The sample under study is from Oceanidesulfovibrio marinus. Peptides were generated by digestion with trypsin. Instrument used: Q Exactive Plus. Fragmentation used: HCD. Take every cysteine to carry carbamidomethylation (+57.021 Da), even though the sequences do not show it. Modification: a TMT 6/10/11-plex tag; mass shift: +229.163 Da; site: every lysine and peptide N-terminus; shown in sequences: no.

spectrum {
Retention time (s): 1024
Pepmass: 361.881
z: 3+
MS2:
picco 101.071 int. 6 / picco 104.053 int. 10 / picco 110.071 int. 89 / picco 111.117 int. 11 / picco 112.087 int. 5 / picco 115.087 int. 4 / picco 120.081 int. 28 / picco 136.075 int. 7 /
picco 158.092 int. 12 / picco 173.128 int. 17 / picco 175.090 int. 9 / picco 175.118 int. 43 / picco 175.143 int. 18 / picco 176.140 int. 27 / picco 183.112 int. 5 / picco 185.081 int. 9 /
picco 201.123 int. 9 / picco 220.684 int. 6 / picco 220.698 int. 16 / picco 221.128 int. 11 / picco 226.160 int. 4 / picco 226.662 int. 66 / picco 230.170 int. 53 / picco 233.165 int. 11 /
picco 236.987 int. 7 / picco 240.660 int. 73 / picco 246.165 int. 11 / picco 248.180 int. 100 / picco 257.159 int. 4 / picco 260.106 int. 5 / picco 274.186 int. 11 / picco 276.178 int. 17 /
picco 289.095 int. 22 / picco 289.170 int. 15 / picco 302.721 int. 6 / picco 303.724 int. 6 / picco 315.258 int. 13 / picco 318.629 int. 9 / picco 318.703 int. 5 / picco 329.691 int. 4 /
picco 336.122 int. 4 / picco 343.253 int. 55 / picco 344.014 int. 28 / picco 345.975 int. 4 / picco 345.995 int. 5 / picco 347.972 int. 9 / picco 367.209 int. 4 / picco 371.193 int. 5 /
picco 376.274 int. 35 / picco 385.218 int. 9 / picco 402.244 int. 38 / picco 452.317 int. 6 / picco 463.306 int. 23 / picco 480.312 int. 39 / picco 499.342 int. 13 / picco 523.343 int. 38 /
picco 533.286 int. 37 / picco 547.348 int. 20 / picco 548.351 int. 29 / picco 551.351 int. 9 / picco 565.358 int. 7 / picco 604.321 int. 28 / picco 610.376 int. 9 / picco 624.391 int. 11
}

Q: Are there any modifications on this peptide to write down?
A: Negative.

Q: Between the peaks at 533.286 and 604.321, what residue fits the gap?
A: Observed difference: 71.035. Matching residue: alanine (A). Residue mass: 71.037.

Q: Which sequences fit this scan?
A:
* LHAMQVR (99%)

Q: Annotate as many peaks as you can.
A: 110.071 imm H | 240.660 b2²⁺ | 343.253 b1 | 230.170 tag ion | 175.118 y1 | 480.312 b2 | 402.244 y3 | 533.286 y4 | 604.321 y5 | 276.178 b3²⁺ | 315.258 a1 | 158.092 y1-NH3 | 274.186 y2 | 104.053 imm M | 551.351 b3 | 385.218 y3-NH3 | 452.317 a2 | 101.071 imm Q | 112.087 imm R-NH3 | 371.193 y6²⁺ | 257.159 y2-NH3

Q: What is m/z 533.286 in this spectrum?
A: The signal at m/z 533.286 is annotated y4: the last 4 residues (MQVR), charge 1+.

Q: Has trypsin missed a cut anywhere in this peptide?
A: There are none.

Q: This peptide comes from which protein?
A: pyruvate carboxylase (E8L03_04525, A0ABX6NCB6), residues 345 to 351; it is shared, with other genes numbering 1.